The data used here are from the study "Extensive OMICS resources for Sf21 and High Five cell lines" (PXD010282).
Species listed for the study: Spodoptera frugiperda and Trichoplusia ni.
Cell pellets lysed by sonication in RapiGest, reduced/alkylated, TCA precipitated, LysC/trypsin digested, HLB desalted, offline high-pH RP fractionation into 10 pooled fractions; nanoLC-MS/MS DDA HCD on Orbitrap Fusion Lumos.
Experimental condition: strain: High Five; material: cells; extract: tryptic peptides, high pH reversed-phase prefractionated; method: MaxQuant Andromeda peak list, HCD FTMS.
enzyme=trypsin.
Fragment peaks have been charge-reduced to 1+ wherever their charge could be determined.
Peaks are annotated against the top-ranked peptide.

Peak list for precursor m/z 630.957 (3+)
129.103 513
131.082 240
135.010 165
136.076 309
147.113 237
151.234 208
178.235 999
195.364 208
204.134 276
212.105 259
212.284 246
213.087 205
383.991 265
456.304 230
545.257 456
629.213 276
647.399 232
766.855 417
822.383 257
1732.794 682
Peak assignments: 129.10 (y1-H2O) | 131.08 (a2) | 147.11 (y1) | 204.13 (y2) | 212.11 (b3-H2O) | 545.26 (y5) | 766.86 (y14²⁺) | 1732.79 (y16)
Hits:
1. ASAEESKAEGEEKPEDGK (fairly high)
Mods: none
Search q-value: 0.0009
Source protein: Rab proteins geranylgeranyltransferase component A (LOC113508531, A0A7E5X2K3)
Protein positions: 84-101